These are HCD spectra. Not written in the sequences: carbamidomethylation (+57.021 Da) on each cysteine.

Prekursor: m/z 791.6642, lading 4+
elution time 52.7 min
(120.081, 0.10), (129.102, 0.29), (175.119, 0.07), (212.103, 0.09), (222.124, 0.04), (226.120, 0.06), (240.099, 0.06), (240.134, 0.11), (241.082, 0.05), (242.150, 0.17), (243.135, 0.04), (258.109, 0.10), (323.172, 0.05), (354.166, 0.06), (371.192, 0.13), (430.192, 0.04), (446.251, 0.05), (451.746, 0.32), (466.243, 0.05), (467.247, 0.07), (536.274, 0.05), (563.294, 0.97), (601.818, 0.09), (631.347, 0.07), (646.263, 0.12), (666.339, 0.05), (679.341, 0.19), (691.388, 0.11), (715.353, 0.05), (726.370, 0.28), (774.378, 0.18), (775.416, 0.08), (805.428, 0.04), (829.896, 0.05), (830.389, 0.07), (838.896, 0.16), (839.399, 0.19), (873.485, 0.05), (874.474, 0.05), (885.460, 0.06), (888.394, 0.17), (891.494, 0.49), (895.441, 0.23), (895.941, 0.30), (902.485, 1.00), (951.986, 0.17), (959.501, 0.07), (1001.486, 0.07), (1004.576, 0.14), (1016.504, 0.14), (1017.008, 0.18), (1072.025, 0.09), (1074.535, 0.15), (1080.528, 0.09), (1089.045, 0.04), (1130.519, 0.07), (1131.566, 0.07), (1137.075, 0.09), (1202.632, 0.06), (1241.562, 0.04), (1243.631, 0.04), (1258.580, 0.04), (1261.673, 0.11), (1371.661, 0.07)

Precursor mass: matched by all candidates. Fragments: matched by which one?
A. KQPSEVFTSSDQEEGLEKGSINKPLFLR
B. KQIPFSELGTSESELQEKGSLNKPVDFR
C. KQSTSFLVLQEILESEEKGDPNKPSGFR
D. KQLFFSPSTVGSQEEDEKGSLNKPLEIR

Candidate C, KQSTSFLVLQEILESEEKGDPNKPSGFR. Ion matches (b and y): 2 for A, 3 for B, 24 for C and 2 for D.

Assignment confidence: firm
Explained peaks: 120.08 (Imm-F) | 175.12 (y1) | 212.10 (internal-PN) | 240.10 (internal-QE-H2O) | 240.13 (b2-NH3) | 242.15 (internal-LQ) | 243.14 (internal-EI) | 258.11 (internal-QE) | 371.19 (internal-LQE) | 430.19 (internal-EKGD) | 446.25 (b8++) | 451.75 (y8++) | 466.24 (y4) | 563.29 (y5) | 601.82 (y11++) | 631.35 (b11++) | 666.34 (y12++) | 679.34 (b6) | 691.39 (y6) | 774.38 (y14++) | 805.43 (y7) | 829.90 (y15-H2O++) | 830.39 (y15-NH3++) | 838.90 (y15++) | 839.40 (y15++ 13C) | 873.49 (b8-H2O) | 874.47 (b8-NH3) | 885.46 (y8-NH3) | 891.49 (b8) | 895.44 (y16++) | 895.94 (y16++ 13C) | 902.49 (y8) | 951.99 (y17++) | 1004.58 (b9) | 1016.50 (y18++) | 1017.01 (y18++ 13C) | 1072.03 (y19-NH3++) | 1074.54 (y10) | 1080.53 (y19++) | 1137.08 (y20++) | 1202.63 (y11) | 1261.67 (b11)